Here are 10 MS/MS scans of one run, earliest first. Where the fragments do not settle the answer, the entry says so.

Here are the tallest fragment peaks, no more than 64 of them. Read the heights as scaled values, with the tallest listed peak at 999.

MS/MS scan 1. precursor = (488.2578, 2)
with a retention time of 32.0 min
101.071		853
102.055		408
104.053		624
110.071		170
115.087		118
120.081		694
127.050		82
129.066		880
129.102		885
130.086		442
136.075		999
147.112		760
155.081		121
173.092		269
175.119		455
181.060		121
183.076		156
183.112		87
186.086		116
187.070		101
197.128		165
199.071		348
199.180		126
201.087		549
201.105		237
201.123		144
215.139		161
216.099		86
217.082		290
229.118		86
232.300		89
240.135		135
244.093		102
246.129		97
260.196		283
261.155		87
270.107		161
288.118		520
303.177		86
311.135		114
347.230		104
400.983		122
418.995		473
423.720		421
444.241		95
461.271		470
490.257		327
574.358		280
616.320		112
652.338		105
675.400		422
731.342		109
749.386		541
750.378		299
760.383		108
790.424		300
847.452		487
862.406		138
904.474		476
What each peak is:
| m/z | ion |
|---|---|
| 101.071 | a_2 |
| 129.066 | b_2 |
| 129.102 | y_1-H2O |
| 130.086 | y_1-NH3 |
| 147.112 | y_1 |
| 186.086 | b_3 |
| 260.196 | y_2 |
| 347.230 | y_3 |
| 444.241 | y_4-NH3 |
| 461.271 | y_4 |
| 574.358 | y_5 |
| 675.400 | y_6 |
| 790.424 | y_7 |
| 847.452 | y_8 |
| 904.474 | y_9 |
Best hit: AGGDTINSIK (prob. 99%)
Precursor error: -2.3 ppm

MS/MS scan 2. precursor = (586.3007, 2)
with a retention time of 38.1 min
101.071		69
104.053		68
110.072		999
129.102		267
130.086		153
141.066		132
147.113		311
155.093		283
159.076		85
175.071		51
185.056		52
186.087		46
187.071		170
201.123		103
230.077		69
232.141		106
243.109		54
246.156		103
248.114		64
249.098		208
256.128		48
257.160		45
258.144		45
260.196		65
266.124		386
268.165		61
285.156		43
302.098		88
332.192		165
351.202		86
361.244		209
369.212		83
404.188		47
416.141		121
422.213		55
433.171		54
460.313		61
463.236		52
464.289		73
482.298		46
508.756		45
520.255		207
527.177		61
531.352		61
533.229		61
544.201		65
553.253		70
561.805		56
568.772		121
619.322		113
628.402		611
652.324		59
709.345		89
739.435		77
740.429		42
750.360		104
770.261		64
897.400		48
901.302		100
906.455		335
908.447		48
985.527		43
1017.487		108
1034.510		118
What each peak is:
| m/z | ion |
|---|---|
| 101.071 | Imm-Q |
| 129.102 | y_1-H2O |
| 130.086 | y_1-NH3 |
| 147.113 | y_1 |
| 159.076 | a_2 |
| 187.071 | b_2 |
| 260.196 | y_2 |
| 268.165 | int PAV |
| 302.098 | b_3 |
| 361.244 | y_3 |
| 369.212 | int PAVT |
| 416.141 | b_4 |
| 460.313 | y_4 |
| 482.298 | int PAVTI |
| 527.177 | b_5-NH3 |
| 531.352 | y_5 |
| 544.201 | b_5 |
| 628.402 | y_6 |
| 739.435 | y_7-NH3 |
| 985.527 | y_9 |
Best hit: ADDNQPAVTIK (prob. 99%)
Precursor error: -1.0 ppm

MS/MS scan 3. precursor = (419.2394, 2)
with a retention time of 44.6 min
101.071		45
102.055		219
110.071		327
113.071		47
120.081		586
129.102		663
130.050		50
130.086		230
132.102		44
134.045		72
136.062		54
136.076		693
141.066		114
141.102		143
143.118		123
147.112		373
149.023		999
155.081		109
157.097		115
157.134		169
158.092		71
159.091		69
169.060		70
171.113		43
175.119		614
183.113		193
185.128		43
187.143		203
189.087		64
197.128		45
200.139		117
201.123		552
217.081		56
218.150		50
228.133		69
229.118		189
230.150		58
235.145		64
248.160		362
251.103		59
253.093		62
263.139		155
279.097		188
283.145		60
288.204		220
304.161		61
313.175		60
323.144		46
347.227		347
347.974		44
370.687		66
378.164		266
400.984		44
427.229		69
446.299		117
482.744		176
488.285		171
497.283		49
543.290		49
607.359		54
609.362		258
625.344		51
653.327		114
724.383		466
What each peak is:
| m/z | ion |
|---|---|
| 129.102 | y_1-H2O |
| 130.086 | y_1-NH3 |
| 136.076 | Imm-Y |
| 147.112 | y_1 |
| 201.123 | a_2 |
| 229.118 | b_2 |
| 230.150 | y_2-H2O |
| 248.160 | y_2 |
| 347.227 | y_3 |
| 378.164 | int DYV |
| 446.299 | y_4 |
| 609.362 | y_5 |
| 724.383 | y_6 |
Best hit: IDYVVTK (prob. 99%)
Precursor error: -0.1 ppm

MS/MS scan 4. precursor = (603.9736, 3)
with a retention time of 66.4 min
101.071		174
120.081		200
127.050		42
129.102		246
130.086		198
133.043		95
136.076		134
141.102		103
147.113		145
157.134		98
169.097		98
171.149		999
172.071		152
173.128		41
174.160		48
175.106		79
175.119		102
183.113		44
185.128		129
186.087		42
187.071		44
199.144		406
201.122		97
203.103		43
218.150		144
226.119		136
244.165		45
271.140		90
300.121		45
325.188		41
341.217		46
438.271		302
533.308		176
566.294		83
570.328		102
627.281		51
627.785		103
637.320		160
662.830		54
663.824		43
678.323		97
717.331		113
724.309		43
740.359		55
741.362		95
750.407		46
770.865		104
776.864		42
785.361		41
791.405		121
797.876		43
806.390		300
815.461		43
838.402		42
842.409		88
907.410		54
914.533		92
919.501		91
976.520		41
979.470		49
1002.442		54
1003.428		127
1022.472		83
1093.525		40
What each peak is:
| m/z | ion |
|---|---|
| 101.071 | Imm-Q |
| 129.102 | y_1-H2O |
| 130.086 | y_1-NH3 |
| 136.076 | Imm-Y |
| 147.113 | y_1 |
| 171.149 | a_2 |
| 199.144 | b_2 |
| 201.122 | y_2-NH3 |
| 218.150 | y_2 |
| 226.119 | int GPA |
| 566.294 | y_5 |
| 637.320 | y_6 |
| 750.407 | y_7 |
| 770.865 | y_15 2+ |
| 797.876 | y_16-NH3 2+ |
| 806.390 | y_16 2+ |
Best hit: VVATDAQQGPALANYAAK + a sodium ion in place of a proton (+21.982 Da) (site open) (prob. 40%); else none of these (prob. 60%)

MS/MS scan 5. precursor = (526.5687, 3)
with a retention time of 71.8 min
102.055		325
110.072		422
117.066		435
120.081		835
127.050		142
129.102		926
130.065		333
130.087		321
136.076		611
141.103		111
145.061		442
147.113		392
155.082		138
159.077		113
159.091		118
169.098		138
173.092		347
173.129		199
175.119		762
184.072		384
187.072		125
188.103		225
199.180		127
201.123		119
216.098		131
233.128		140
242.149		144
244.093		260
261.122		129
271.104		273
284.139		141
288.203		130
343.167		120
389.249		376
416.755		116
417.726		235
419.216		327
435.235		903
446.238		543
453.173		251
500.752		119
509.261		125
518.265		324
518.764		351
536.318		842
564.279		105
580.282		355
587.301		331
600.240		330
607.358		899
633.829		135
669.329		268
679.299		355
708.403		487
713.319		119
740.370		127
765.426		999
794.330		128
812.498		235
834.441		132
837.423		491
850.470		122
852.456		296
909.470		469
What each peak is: nothing assigned
Best hit: no confident match

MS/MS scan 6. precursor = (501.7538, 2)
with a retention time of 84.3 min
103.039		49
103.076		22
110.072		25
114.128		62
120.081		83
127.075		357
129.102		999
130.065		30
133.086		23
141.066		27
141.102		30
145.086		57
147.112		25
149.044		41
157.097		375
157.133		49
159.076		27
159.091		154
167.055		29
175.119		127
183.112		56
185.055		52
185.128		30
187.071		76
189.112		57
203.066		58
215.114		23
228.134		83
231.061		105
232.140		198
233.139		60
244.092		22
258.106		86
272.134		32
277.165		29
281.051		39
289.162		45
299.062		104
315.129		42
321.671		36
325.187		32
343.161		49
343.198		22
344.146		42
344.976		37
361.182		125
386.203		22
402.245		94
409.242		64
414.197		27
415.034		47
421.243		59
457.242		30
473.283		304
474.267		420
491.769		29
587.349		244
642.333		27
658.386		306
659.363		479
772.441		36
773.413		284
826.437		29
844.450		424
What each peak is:
| m/z | ion |
|---|---|
| 159.091 | Imm-W |
| 175.119 | y_1 |
| 203.066 | a_2 |
| 231.061 | b_2 |
| 272.134 | y_2-NH3 |
| 289.162 | y_2 |
| 321.671 | y_5-NH3 2+ |
| 344.146 | b_3 |
| 402.245 | y_3 |
| 473.283 | y_4 |
| 642.333 | y_5-NH3 |
| 659.363 | y_5 |
| 772.441 | y_6 |
Best hit: DDIWALNR (prob. 99%)
Precursor error: +0.0 ppm

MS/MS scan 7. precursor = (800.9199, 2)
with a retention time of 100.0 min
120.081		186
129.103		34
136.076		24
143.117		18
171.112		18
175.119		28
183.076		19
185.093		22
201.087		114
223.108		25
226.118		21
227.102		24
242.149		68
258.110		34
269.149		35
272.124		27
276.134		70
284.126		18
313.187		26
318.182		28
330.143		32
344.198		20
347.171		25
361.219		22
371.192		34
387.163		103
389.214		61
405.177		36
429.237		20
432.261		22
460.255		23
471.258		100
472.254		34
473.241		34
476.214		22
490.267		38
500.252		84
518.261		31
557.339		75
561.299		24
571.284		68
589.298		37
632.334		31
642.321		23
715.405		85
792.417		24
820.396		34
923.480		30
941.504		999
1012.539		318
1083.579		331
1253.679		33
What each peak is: nothing assigned
Best hit: no peptide assigned

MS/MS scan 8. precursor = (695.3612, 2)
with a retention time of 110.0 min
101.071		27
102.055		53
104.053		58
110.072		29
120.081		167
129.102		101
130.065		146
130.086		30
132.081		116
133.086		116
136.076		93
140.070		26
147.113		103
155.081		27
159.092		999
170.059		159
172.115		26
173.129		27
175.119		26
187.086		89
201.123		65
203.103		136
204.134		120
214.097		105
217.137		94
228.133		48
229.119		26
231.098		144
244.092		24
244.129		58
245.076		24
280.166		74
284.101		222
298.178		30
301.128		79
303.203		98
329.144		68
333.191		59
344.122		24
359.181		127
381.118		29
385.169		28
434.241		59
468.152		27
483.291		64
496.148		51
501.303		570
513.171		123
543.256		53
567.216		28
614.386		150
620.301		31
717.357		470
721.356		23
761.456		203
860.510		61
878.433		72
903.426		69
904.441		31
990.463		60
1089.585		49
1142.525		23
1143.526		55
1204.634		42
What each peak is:
| m/z | ion |
|---|---|
| 120.081 | Imm-F |
| 129.102 | y_1-H2O |
| 130.086 | y_1-NH3 |
| 147.113 | y_1 |
| 159.092 | Imm-W |
| 173.129 | int TV-CO |
| 201.123 | int TV |
| 204.134 | y_2 |
| 280.166 | int PTV-H2O |
| 284.101 | b_2-NH3 |
| 298.178 | int PTV |
| 301.128 | b_2 |
| 303.203 | y_3 |
| 329.144 | int NDV |
| 344.122 | int NND |
| 483.291 | y_5-H2O |
| 501.303 | y_5 |
| 513.171 | b_4-NH3 |
| 614.386 | y_6 |
| 761.456 | y_7 |
| 1089.585 | y_10 |
Best hit: WNNDVFLPTVGK (prob. 99%)
Precursor error: -0.7 ppm

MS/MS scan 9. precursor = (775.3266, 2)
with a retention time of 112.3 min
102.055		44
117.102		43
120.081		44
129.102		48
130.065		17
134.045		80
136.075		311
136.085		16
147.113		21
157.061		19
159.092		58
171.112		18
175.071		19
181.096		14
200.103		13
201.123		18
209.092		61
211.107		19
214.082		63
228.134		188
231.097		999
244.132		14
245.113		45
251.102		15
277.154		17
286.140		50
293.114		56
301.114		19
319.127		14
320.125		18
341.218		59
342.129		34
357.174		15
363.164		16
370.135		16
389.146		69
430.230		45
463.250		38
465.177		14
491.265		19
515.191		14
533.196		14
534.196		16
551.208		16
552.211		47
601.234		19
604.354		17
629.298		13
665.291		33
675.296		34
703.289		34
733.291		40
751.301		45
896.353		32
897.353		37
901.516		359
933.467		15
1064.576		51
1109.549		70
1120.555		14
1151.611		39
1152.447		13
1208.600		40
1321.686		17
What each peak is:
| m/z | ion |
|---|---|
| 102.055 | Imm-E |
| 134.045 | y_1 |
| 136.075 | Imm-Y |
| 159.092 | Imm-W |
| 200.103 | b_2 |
| 231.097 | y_2 |
| 251.102 | int YS |
| 277.154 | int YI |
| 293.114 | int YE |
| 342.129 | y_3-H2O |
| 363.164 | b_3 |
| 389.146 | int SWD |
| 465.177 | int WDY |
| 552.211 | int YSWD |
| 733.291 | b_6-H2O |
| 751.301 | b_6 |
| 896.353 | b_7-H2O |
| 897.353 | b_7-H2O M+1 |
Best hit: QAYSWDYIYEPD (prob. 35%); else none of these (prob. 65%)

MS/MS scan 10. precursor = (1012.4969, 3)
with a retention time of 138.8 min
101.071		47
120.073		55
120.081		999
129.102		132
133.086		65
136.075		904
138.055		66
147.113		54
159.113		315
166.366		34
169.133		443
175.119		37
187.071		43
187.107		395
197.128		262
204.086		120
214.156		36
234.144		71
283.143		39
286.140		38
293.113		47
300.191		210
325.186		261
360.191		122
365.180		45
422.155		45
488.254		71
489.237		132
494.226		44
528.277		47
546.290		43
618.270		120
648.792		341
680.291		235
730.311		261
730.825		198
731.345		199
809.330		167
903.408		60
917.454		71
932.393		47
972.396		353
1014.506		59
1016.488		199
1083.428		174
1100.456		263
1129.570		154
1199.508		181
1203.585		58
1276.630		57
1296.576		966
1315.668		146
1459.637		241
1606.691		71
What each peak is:
| m/z | ion |
|---|---|
| 101.071 | Imm-Q |
| 120.081 | Imm-F |
| 129.102 | y_1-H2O |
| 136.075 | Imm-Y |
| 147.113 | y_1 |
| 159.113 | a_2 |
| 169.133 | int PV-CO |
| 187.071 | int EG |
| 187.107 | b_2 |
| 197.128 | int PV |
| 234.144 | y_2 |
| 286.140 | int LN(deam)G |
| 293.113 | int YE |
| 300.191 | b_3 |
| 325.186 | int PVQ |
| 360.191 | int PVY |
| 365.180 | y_3 |
| 422.155 | int YEE |
| 489.237 | int PVYE |
| 494.226 | y_4 |
| 648.792 | y_11 2+ |
| 680.291 | y_6 |
| 730.311 | y_12 2+ |
| 809.330 | y_7 |
| 917.454 | b_8 |
| 972.396 | y_8 |
| 1083.428 | y_9-NH3 |
| 1100.456 | y_9 |
| 1199.508 | y_10 |
| 1296.576 | y_11 |
| 1315.668 | b_12 |
| 1459.637 | y_12 |
| 1606.691 | y_13 |
Best hit: SVLPVYEELN(deam)GLLFYPVQYEGEEMSK at M+1 (prob. 90%)

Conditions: Digest: trypsin. Fragmentation: HCD; instrument: Q Exactive HF.